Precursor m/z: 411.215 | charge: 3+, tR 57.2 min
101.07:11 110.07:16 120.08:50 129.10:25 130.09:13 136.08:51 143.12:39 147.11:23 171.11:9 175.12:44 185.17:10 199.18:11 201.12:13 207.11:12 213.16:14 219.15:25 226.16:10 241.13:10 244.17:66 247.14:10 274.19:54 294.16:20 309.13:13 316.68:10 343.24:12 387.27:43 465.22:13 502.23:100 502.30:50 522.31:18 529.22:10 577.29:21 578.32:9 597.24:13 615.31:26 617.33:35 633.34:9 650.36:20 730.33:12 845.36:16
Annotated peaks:
* 175.12 = y1+
* 185.17 = internal LV-CO
* 213.16 = internal LV
* 241.13 = b2-NH3+
* 274.19 = y2+
* 387.27 = y3+
* 502.23 = b4+
* 502.30 = y4+
* 615.31 = b5+
* 617.33 = y5+
* 730.33 = b6+
* 845.36 = b7+
Candidate: TREDLDDLVR - 0.99
Intensity explained: 43%
Cleavages seen: 6 of 9
Species: Mus musculus
Stretches of unproven order: T1-D4

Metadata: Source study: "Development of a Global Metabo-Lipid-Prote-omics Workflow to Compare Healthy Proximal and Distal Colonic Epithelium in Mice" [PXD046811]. Source organism: Mus musculus. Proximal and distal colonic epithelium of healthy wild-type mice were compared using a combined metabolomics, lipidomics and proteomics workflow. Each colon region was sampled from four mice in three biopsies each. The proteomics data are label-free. Sample details: genotype: wild type; health: healthy. enzyme=trypsin. Instrument = Q Exactive HF-X; fragmentation = HCD.